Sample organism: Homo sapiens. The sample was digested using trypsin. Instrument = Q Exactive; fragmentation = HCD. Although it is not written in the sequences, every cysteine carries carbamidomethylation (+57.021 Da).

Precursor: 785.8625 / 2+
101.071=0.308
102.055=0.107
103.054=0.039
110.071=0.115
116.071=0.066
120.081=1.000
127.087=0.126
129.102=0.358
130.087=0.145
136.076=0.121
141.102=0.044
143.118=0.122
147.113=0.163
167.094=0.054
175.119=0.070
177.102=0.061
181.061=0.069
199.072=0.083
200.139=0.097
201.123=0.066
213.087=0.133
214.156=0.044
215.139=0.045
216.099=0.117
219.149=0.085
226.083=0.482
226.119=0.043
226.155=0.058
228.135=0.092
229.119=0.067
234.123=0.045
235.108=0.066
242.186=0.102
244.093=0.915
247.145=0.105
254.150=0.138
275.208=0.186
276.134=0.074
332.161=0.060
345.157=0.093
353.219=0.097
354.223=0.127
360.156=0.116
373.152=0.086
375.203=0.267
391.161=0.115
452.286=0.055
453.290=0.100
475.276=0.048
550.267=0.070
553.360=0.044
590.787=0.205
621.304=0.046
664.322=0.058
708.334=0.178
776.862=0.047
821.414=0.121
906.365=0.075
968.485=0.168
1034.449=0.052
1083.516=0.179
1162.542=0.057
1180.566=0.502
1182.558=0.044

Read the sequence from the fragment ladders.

Since the precursor at m/z 785.8625 has charge 2+, its neutral mass is 1569.710 Da.

Stepping through the y ions from the C-terminus, beginning from water plus a proton (19.018):
y1 147.113: +128.095 = K
y2 275.208: +128.095 = K
y4 550.267: +275.059 = possibly C(+57.02) + D
y5 621.304: +71.037 = A
y6 708.334: +87.030 = S
y7 821.414: +113.080 = L/I
y8 968.485: +147.071 = F
y9 1083.516: +115.031 = tentatively D
y10 1180.566: +97.050 = P
How far from the last y ion to MH+? 390.15 = an unread stretch

The b ions, taken from the N-terminus, build up from a proton (1.007):
b2 244.093: +243.086 = possibly D + Q, or E + N, or G + W
b3 391.161: +147.068 = F

Sequence with mass gaps: <243.086>FP<115.031>FLSA<275.059>KK. Any L could be I.

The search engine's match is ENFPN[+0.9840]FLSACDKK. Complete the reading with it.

243.086 Da is EN, whose residues add up to 243.086.
115.031 Da is N[+0.9840], whose residues add up to 115.027.
275.059 Da is C[+57.0215]D, whose residues add up to 275.058.
Total: 1569.713 Da calculated, 1569.710 Da from the precursor.

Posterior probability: 0.99
Peak labels:
147.113,y1
275.208,y2
550.267,y4
621.304,y5
708.334,y6
821.414,y7
968.485,y8
1083.516,y9
1180.566,y10
590.787,y10++
664.322,y11++
244.093,b2
391.161,b3
129.102,y1-H2O
130.087,y1-NH3
226.083,b2-H2O
373.152,b3-H2O
102.055,a1
216.099,a2
776.862,precursor-H2O++
201.123,int LS
213.087,int PN[+0.9840]
360.156,int FPN[+0.9840]
120.081,immonium F